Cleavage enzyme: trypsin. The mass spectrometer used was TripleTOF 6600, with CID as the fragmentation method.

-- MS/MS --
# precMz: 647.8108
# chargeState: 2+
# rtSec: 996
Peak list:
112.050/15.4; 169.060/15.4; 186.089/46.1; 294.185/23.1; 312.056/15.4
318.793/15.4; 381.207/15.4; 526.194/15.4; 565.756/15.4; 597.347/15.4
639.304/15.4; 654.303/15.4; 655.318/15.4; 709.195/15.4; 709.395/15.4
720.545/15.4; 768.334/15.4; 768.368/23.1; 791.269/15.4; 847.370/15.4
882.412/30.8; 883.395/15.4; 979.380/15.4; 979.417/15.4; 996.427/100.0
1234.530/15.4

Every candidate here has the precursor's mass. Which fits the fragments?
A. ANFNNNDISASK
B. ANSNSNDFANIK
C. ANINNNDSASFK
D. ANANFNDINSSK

Answer: C, ANINNNDSASFK. Compare the matched b and y ions: 1 for A, 1 for B, 6 for C and 1 for D.

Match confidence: 0.99
Assigned peaks: y2 = 294.185 | y3 = 381.207 | y6 = 654.303 | y8 = 882.412 | y9 = 996.427 | b2 = 186.089 | y9-NH3 = 979.417 | b2-NH3 = 169.060 | precursor-NH3^2 = 639.304